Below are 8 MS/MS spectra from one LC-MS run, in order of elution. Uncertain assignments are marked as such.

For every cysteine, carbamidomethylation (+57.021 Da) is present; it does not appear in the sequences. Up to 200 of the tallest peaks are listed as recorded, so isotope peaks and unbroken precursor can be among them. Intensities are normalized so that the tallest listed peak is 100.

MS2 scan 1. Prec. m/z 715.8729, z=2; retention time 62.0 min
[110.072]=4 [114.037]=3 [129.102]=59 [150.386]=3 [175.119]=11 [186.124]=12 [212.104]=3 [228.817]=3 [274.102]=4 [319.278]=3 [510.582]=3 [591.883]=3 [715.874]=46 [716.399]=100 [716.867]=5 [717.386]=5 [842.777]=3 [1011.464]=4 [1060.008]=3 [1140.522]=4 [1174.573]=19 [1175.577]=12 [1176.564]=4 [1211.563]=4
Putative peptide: no confident match

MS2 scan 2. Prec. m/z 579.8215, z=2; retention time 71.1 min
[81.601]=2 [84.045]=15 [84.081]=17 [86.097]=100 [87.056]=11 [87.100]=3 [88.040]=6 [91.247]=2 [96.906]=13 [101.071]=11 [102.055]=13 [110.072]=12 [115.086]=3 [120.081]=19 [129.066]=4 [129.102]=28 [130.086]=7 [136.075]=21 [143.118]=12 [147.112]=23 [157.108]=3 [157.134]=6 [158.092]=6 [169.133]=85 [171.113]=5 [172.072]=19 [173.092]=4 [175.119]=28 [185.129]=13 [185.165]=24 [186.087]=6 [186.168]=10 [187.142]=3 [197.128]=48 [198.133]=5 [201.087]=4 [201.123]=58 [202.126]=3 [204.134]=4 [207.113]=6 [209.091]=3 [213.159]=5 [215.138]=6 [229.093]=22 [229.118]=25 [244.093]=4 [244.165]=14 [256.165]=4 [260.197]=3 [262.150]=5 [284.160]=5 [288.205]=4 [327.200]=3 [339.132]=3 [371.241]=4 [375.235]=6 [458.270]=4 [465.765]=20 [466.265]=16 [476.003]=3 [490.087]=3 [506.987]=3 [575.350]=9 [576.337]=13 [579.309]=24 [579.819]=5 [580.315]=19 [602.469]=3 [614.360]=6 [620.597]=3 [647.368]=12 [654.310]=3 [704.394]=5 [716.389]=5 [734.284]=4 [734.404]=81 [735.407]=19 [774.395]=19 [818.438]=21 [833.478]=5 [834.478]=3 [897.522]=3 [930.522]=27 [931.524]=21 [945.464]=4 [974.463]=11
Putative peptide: VEPVSAGTGTLK 98%
Mods: none
Peak labels: 86.097 Imm-L/I, 734.404 y8, 201.123 a2, 129.102 y1-H2O, 930.522 y10, 229.118 b2, 147.112 y1, 931.524 y10 isotope, 465.765 y10 2+, 735.407 y8 isotope, 84.081 Imm-K-NH3, 466.265 y10 2+ isotope, 84.045 Imm-E-H2O, 102.055 Imm-E, 576.337 y6, 647.368 y7, 130.086 y1-NH3, 284.160 int(PVS), 716.389 y8-H2O, 579.819 precursor 2+, 833.478 y9, 87.100 Imm-L/I isotope, 834.478 y9 isotope, 260.197 y2, 202.126 a2 isotope

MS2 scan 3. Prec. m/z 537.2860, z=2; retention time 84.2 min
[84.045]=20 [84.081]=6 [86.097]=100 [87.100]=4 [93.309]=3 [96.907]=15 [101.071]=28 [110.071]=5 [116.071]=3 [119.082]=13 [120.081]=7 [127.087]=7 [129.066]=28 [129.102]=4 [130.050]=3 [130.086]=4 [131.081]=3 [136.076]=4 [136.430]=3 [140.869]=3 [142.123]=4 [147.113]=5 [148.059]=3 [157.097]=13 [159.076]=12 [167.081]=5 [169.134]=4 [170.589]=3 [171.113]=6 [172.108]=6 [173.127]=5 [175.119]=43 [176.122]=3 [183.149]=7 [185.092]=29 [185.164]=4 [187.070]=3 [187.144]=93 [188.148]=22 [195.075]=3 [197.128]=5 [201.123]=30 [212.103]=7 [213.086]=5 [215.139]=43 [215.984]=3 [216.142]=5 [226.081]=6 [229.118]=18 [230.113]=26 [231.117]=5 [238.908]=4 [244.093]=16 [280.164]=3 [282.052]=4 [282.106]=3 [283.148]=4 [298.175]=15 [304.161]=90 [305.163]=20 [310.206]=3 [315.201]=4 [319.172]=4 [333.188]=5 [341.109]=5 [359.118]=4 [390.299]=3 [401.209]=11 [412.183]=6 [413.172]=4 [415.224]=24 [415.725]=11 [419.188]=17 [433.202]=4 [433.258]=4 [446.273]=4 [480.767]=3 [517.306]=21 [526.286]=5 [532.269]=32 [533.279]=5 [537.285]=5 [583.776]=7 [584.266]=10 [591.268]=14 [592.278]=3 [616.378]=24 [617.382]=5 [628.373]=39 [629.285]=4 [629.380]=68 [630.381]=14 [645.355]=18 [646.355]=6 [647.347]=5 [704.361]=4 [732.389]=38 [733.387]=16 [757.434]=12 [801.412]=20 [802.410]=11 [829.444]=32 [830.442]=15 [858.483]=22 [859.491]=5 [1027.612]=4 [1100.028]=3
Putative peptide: ENDVVAIASR 75%
Peak labels: 86.097 Imm-L/I, 175.119 y1, 616.378 y6, 517.306 y5, 84.045 Imm-E-H2O, 244.093 b2, 226.081 b2-H2O, 333.188 y3, 617.382 y6 isotope, 341.109 b3-H2O, 537.285 precursor 2+, 446.273 y4, 359.118 b3, 87.100 Imm-L/I isotope, 176.122 y1 isotope

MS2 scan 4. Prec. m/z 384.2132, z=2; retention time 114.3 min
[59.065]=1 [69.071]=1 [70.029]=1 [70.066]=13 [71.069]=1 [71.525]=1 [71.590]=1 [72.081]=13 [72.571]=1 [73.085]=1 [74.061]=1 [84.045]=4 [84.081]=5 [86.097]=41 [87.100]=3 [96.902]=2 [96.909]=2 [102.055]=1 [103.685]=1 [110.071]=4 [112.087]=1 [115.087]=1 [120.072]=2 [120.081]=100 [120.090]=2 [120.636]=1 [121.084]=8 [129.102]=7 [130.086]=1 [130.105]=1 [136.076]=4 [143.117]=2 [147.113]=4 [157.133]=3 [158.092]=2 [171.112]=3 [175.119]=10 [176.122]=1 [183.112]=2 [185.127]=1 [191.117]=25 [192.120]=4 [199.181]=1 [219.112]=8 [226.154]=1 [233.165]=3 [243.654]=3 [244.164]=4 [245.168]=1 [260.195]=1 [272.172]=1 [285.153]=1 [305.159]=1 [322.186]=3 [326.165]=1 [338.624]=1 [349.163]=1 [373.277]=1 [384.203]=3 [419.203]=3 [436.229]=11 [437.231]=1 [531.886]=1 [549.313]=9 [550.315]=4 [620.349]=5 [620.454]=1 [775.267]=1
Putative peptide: no confident match

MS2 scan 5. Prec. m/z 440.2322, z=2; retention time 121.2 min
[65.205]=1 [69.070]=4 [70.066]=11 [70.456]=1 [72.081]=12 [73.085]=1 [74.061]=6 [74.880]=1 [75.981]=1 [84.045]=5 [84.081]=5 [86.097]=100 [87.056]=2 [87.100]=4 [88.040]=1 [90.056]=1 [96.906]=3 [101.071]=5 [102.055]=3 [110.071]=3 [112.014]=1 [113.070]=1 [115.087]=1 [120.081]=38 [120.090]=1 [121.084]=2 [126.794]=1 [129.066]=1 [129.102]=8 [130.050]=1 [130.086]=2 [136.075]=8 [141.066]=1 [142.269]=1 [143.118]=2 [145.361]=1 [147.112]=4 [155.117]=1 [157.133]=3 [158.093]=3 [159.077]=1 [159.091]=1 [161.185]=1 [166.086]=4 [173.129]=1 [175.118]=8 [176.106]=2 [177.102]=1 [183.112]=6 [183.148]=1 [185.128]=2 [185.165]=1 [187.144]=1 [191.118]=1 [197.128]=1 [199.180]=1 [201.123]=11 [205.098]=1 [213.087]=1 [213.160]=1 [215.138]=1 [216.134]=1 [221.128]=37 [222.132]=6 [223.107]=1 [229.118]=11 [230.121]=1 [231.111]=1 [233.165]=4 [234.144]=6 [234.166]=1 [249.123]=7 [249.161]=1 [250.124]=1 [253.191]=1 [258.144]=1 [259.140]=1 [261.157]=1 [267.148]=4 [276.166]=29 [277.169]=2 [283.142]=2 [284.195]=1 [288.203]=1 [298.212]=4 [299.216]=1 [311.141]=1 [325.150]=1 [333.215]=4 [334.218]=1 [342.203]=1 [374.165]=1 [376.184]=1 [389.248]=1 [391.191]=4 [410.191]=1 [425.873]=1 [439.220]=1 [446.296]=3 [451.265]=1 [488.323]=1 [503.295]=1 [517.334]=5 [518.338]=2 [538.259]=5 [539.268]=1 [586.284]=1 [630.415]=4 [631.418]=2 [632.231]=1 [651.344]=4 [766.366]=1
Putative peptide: none found

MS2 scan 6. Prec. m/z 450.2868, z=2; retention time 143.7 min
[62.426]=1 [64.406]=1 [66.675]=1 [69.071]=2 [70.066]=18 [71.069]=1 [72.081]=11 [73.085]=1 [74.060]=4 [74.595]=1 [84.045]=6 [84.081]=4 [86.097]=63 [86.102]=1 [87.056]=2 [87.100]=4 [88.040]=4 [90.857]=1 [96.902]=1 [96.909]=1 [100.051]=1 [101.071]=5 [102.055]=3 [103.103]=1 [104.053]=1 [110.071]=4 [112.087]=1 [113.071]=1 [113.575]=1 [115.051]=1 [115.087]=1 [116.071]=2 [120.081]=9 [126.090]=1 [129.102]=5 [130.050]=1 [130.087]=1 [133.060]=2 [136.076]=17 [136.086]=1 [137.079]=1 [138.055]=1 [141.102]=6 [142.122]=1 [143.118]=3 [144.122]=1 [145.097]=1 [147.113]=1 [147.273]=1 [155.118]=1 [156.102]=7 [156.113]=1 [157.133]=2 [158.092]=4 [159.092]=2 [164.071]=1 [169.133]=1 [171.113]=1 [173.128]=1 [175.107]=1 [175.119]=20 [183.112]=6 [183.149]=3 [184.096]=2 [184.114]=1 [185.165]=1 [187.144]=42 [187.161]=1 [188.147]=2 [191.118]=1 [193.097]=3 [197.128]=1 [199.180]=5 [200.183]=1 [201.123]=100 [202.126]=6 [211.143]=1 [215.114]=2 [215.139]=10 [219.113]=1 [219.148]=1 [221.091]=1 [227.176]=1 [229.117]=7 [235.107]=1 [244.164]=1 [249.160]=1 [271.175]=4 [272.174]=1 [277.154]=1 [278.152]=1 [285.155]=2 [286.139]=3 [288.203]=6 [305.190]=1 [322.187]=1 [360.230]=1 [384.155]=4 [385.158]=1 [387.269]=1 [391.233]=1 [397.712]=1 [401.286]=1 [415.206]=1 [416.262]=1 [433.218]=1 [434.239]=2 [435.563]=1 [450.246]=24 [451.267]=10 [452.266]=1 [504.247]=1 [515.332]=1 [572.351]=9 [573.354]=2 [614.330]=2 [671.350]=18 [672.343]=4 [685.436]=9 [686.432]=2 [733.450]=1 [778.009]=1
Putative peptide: no confident match

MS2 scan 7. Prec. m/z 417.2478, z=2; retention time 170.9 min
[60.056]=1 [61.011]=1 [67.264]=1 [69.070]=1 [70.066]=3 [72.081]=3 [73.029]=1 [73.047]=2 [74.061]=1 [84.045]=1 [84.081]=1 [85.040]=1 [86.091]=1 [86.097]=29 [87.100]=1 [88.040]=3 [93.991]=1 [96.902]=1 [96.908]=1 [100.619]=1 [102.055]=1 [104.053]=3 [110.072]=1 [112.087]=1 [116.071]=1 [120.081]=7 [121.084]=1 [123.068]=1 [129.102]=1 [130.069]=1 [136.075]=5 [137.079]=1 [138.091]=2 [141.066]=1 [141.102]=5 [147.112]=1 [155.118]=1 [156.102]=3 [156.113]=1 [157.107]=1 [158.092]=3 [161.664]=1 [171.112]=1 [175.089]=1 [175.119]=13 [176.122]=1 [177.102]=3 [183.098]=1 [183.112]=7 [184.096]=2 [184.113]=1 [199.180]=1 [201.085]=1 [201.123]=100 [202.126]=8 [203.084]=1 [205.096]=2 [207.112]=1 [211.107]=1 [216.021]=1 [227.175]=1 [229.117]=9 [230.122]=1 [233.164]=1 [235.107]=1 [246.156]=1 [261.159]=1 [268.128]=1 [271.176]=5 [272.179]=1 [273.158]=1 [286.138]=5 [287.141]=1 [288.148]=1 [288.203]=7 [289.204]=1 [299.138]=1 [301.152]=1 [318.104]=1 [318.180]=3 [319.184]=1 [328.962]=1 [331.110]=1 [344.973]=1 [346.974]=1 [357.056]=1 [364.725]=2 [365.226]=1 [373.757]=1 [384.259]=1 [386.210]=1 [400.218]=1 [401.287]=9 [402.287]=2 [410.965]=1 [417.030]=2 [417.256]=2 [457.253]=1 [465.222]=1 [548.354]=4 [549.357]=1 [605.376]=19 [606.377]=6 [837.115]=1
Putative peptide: TSPFLIR 55%
Peak labels: 86.097 Imm-L/I, 175.119 y1, 401.287 y3, 120.081 Imm-F, 288.203 y2, 286.138 b3, 271.176 y2-NH3, 548.354 y4, 70.066 Imm-P, 158.092 y1-NH3, 402.287 y3 isotope, 87.100 Imm-L/I isotope, 289.204 y2 isotope, 384.259 y3-NH3, 176.122 y1 isotope, 272.179 y2-NH3 isotope, 549.357 y4 isotope, 112.087 Imm-R-NH3, 74.061 a1, 121.084 Imm-F isotope, 287.141 b3 isotope, 157.107 y1-H2O, 268.128 b3-H2O

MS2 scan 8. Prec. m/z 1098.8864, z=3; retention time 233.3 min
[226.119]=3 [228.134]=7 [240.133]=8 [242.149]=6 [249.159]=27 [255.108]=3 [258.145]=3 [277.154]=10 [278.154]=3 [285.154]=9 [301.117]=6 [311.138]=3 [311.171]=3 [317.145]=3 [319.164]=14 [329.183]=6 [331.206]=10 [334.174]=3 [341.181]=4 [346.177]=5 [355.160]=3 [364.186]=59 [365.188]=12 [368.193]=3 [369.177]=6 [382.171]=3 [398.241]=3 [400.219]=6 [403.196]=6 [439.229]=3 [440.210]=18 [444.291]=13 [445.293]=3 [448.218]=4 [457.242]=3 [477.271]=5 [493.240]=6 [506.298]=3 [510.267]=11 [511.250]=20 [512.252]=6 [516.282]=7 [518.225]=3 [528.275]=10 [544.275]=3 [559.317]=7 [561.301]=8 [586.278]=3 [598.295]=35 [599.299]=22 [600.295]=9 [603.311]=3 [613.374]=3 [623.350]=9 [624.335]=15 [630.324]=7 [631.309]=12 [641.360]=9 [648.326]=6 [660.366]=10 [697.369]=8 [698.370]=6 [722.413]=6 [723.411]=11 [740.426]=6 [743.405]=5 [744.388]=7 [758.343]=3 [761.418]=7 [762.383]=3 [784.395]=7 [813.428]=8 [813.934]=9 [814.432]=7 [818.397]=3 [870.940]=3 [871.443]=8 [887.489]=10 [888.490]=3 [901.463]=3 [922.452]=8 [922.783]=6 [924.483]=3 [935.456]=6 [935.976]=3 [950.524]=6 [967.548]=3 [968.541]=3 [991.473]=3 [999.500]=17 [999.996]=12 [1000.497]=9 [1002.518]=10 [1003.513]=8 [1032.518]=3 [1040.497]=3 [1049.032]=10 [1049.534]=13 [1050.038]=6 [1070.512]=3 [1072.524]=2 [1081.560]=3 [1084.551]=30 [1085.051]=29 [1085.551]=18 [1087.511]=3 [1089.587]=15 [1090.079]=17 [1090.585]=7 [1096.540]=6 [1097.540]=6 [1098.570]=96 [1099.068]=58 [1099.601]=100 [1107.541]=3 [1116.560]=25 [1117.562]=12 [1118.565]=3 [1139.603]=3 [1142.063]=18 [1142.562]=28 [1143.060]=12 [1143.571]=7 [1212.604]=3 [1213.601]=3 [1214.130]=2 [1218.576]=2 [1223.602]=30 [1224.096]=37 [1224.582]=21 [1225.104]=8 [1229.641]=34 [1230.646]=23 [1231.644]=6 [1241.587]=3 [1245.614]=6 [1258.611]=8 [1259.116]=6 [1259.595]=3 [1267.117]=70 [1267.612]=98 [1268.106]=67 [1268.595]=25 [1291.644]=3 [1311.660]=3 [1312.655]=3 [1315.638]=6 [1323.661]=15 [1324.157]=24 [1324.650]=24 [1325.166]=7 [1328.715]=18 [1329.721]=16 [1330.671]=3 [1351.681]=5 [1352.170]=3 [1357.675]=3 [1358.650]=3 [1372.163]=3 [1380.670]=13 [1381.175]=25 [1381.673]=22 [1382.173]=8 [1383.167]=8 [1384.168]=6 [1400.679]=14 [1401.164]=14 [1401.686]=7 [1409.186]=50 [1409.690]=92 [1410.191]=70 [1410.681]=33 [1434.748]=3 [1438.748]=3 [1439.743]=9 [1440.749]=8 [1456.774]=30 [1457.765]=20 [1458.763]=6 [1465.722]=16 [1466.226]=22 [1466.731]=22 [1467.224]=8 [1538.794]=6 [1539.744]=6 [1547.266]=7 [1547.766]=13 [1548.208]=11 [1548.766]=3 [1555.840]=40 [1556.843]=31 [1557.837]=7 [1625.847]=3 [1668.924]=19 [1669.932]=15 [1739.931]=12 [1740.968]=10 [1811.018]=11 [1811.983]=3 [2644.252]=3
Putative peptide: not identified

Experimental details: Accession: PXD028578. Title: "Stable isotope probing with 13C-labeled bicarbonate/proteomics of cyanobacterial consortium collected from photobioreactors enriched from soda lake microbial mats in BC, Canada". Conditions of this sample: organism: cyanobacterial consortium (Candidatus Phormidium alkaliphilum with heterotrophic bacteria); material: cell pellet; treatment: 13C-bicarbonate (2% 13C); setting: stirred photobioreactor, 16:8 h light:dark. Cleavage enzyme: trypsin. Instrument = Q Exactive; fragmentation = HCD.